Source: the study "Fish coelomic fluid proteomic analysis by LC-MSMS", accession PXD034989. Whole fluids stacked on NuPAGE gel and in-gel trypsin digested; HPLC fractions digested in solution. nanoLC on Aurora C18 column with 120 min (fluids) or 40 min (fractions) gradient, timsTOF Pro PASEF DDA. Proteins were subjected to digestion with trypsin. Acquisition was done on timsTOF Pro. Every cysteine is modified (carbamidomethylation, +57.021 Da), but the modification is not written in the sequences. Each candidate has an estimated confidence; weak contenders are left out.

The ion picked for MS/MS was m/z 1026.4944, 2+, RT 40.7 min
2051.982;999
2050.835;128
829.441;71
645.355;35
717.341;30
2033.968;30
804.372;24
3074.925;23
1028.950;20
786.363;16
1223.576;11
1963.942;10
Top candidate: SPSSTSGLSSGFQPSPSQSVK
Confidence: 60%
Fragment assignments: 2051.982: precursor+, 829.441: y8+, 645.355: y6+, 717.341: b8+, 804.372: b9+, 786.363: b9-H2O+